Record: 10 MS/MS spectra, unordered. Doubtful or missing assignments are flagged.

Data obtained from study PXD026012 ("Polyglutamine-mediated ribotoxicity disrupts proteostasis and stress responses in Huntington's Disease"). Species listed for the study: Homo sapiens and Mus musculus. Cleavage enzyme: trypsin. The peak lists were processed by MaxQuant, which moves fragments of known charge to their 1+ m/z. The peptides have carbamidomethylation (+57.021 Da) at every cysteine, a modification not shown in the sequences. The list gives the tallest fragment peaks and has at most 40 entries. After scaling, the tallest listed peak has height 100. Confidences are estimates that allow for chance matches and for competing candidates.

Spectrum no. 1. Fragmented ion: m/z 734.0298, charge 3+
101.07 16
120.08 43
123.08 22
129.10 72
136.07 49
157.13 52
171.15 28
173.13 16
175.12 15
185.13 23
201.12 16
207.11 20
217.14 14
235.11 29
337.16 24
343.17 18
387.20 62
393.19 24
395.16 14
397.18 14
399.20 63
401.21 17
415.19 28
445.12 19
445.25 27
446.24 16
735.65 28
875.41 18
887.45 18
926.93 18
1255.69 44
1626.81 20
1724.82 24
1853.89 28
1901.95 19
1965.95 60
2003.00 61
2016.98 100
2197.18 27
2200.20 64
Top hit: AYLQARFPQLDDTSFANSR, probability 0.60; or something else, probability 0.40
Peak identities: 101.07 is immonium Q, 120.08 is immonium F, 136.07 is immonium Y, 175.12 is y1, 207.11 is a2, 235.11 is b2, 926.93 is y16 2+, 1724.82 is y15, 1965.95 is y17

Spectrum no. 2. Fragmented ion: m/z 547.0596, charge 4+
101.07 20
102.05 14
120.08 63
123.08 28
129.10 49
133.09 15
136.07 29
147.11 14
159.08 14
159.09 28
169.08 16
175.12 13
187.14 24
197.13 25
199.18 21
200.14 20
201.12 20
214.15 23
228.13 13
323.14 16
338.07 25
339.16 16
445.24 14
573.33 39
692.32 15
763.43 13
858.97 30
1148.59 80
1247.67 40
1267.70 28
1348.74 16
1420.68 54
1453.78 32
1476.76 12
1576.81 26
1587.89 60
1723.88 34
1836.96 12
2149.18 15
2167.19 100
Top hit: QINLEGSVKGIQNDLTKLSK, probability 0.60; or something else, probability 0.40
Peak identities: 101.07 is a1, 102.05 is immonium E, 129.10 is y1-H2O, 147.11 is y1, 214.15 is a2, 339.16 is b3-NH3, 858.97 is y16 2+, 1267.70 is b12, 1587.89 is y15

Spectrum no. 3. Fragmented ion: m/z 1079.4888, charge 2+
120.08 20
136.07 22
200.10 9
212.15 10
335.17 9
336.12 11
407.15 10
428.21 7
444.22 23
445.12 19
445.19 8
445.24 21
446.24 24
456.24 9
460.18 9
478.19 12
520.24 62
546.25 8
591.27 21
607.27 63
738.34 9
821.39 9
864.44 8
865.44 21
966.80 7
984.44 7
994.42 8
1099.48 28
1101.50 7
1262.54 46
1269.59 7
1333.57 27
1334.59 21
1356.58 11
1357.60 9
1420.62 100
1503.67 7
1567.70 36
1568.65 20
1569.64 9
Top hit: AAGYDLFSAYDYTISPM[Oxidation]EK, probability 0.90
Peak identities: 120.08 is immonium F, 136.07 is immonium Y, 200.10 is b3, 336.12 is GYD internal, 407.15 is AGYD internal, 456.24 is y4-CH4SO, 460.18 is b5-H2O, 478.19 is b5, 520.24 is y4, 591.27 is b6, 607.27 is y5, 738.34 is b7, 821.39 is y7, 1099.48 is y9, 1262.54 is y10, 1269.59 is y11-CH4SO, 1333.57 is y11, 1420.62 is y12, 1567.70 is y13

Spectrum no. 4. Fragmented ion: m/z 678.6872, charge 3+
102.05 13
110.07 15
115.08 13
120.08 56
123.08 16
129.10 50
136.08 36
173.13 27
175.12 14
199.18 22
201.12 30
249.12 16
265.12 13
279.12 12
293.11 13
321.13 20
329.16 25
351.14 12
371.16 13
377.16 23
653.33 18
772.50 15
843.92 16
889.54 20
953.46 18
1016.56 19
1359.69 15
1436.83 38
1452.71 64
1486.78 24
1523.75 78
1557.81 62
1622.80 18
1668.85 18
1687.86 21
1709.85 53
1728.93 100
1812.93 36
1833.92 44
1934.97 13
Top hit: VTFEADENENITVVKGIR, probability 0.90
Peak identities: 102.05 is immonium E, 120.08 is immonium F, 173.13 is a2, 175.12 is y1, 201.12 is b2, 772.50 is y7, 843.92 is y15 2+, 1486.78 is y13, 1557.81 is y14, 1668.85 is y15-H2O, 1833.92 is y16, 1934.97 is y17

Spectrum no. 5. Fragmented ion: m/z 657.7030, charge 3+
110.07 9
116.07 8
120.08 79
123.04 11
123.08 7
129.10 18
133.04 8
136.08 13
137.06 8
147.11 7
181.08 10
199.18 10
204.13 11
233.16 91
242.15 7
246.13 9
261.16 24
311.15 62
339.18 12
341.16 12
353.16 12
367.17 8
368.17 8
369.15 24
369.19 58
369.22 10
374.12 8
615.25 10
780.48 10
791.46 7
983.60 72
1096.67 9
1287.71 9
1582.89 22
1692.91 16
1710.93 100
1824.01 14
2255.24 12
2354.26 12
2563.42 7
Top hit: FIEDELQIPVKWIGVGK, probability 0.90
Peak identities: 120.08 is immonium F, 129.10 is y1-H2O, 147.11 is y1, 204.13 is y2, 233.16 is a2, 242.15 is LQ internal, 261.16 is b2, 374.12 is EDE internal, 791.46 is y14 2+, 983.60 is y9, 1096.67 is y10, 1692.91 is y15-H2O, 1710.93 is y15, 1824.01 is y16

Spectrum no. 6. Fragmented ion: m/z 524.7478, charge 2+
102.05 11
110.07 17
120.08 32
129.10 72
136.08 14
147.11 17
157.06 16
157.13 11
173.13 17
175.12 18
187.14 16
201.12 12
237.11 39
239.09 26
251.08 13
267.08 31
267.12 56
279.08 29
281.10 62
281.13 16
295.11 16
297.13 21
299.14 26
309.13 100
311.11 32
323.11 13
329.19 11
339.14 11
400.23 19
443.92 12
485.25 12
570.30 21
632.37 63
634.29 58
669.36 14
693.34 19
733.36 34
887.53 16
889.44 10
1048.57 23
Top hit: EWVSM[Oxidation]AGPR, probability 0.90
Peak identities: 102.05 is a1, 175.12 is y1, 329.19 is y3, 400.23 is y4, 570.30 is y6-CH4SO, 634.29 is y6, 669.36 is y7-CH4SO, 733.36 is y7

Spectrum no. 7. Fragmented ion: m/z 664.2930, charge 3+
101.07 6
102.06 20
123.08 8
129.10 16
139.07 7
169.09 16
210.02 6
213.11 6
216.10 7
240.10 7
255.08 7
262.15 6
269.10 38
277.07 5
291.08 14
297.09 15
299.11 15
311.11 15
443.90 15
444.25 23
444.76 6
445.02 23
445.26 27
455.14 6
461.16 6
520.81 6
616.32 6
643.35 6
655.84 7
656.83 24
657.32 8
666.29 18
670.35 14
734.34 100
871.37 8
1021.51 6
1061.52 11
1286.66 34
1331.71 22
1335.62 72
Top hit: SQKDPEDAEEQPM[Oxidation]EVSR, probability 0.90
Peak identities: 101.07 is immonium Q, 102.06 is immonium E, 216.10 is b2, 262.15 is y2, 734.34 is y6, 871.37 is b8

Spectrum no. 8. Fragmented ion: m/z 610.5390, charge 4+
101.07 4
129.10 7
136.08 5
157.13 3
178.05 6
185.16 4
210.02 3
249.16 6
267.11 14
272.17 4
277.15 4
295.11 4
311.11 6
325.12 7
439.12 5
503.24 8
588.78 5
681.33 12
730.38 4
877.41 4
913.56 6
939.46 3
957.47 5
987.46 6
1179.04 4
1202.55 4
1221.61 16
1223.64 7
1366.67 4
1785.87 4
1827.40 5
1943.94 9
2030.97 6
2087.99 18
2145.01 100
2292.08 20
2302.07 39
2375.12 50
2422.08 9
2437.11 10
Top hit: M[Oxidation]FGGSGTSSRPSSNRSYVTTSTR, probability 0.90
Peak identities: 136.08 is immonium Y, 267.11 is a2, 295.11 is b2, 1785.87 is y16, 1943.94 is y18, 2030.97 is y19, 2087.99 is y20, 2145.01 is y21, 2292.08 is y22

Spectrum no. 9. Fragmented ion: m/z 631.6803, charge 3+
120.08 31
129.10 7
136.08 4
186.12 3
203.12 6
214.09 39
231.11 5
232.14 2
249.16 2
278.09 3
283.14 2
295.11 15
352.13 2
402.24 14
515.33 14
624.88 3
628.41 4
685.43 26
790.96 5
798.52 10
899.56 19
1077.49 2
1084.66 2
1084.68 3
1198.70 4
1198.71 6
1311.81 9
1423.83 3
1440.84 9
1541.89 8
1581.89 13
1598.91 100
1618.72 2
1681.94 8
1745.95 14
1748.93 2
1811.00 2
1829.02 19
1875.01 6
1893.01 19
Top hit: FM[Oxidation]GTELNGKTLGILGLGR, probability 0.99
Peak identities: 120.08 is immonium F, 186.12 is GK internal, 231.11 is b2-CH4SO, 232.14 is y2, 295.11 is b2, 352.13 is b3, 402.24 is y4, 515.33 is y5, 628.41 is y6, 685.43 is y7, 790.96 is y16-H2O 2+, 798.52 is y8, 899.56 is y9, 1077.49 is b10-H2O, 1084.68 is y11, 1198.71 is y12, 1311.81 is y13, 1423.83 is y14-NH3, 1440.84 is y14, 1541.89 is y15, 1581.89 is y16-NH3, 1598.91 is y16, 1681.94 is y17-CH4SO, 1745.95 is y17, 1893.01 is prec

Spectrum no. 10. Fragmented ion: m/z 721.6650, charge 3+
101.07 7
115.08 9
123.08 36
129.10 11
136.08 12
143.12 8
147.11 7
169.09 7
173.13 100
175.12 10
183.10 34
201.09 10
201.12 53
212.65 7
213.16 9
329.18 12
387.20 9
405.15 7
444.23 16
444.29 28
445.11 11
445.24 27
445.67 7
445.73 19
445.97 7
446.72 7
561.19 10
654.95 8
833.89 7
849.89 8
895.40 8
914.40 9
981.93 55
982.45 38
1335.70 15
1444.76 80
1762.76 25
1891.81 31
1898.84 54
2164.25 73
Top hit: SLAEM[Oxidation]ESSHQQVM[Oxidation]EQLQR, probability 0.60; or something else, probability 0.40
Peak identities: 101.07 is immonium Q, 173.13 is a2, 175.12 is y1, 201.12 is b2, 654.95 is y16 3+, 981.93 is y16 2+, 1762.76 is y14, 1891.81 is y15, 1898.84 is y16-CH4SO